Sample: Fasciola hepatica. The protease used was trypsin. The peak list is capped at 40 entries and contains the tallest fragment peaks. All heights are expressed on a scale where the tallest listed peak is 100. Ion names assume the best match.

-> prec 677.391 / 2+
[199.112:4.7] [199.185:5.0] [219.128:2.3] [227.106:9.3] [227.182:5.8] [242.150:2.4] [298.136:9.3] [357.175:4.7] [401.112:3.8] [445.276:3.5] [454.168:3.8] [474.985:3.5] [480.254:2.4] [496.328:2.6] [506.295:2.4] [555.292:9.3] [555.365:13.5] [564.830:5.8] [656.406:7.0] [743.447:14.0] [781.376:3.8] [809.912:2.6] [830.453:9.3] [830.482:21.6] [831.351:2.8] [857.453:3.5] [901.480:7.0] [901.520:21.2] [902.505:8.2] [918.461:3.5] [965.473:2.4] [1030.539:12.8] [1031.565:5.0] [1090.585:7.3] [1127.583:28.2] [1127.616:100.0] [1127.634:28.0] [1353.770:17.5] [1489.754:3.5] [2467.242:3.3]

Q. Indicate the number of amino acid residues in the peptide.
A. Residues: 13.

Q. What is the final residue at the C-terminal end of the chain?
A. Arginine (R)

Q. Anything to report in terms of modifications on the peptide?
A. No, none to report.

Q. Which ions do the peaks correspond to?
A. 199.185 is a2, 227.106 is internal PE, 506.295 is b5-H2O, 555.365 is y5, 656.406 is y6, 743.447 is y7, 830.482 is y8, 901.520 is y9, 1127.616 is y11

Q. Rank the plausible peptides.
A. LLPEASSTGPLLR, probability 99%